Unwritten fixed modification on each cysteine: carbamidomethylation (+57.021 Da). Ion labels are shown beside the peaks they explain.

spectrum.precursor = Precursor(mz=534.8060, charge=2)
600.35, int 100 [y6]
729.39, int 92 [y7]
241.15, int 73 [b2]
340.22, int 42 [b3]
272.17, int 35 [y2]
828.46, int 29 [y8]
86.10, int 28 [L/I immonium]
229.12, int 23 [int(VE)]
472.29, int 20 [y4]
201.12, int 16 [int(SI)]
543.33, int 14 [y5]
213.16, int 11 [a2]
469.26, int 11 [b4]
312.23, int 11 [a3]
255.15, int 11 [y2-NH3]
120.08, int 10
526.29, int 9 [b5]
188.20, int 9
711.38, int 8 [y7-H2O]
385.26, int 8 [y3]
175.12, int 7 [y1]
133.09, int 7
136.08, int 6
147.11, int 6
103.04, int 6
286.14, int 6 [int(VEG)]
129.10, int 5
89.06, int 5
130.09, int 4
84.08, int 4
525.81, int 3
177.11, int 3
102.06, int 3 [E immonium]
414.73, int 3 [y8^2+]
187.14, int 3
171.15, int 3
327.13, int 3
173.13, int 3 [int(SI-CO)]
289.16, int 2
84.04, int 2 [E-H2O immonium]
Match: [+27.9949]-LVVEGASIPR (90%)
Share of listed intensity explained: 88% | Bond coverage: 8 of 9 | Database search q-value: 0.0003 | Precursor neutral mass: 1067.597 Da | Order taken from the database: L1-V2

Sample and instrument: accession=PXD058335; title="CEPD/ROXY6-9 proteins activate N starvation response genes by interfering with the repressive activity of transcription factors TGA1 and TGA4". This one is from Arabidopsis thaliana. The digestion used trypsin. MS/MS acquired on Q Exactive HF. Where isotope peaks gave a fragment's charge, it was converted to its singly charged m/z.